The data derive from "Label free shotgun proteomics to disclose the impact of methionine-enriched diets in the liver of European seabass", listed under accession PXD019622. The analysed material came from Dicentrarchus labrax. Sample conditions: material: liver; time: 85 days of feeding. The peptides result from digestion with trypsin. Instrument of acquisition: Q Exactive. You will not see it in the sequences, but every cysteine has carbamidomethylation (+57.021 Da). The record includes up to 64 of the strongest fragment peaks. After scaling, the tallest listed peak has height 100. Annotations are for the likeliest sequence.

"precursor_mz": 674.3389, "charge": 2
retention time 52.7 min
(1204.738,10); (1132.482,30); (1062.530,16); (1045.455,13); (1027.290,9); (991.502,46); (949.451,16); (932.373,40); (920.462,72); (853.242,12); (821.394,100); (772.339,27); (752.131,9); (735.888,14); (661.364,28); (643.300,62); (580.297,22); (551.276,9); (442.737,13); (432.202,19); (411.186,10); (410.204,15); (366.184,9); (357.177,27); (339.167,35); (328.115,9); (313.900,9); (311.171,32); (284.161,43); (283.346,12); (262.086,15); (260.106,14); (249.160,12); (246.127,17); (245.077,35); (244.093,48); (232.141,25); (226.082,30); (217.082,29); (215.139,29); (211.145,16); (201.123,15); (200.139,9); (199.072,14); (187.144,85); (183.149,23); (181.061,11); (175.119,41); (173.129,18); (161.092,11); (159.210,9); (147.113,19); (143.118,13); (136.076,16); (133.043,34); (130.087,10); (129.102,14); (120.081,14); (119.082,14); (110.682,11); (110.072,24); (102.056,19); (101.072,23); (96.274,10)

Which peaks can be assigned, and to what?
a1 = 102.056 | Imm-C(cam) = 133.043 | y1 = 175.119 | b2-H2O = 226.082 | b2 = 244.093 | b3-H2O = 339.167 | b3 = 357.177 | b4-H2O = 410.204 | b4-NH3 = 411.186 | y6 = 661.364 | y7 = 821.394 | y8 = 920.462 | y9 = 991.502

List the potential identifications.
* ENLAVCSNLTAR, probability 99%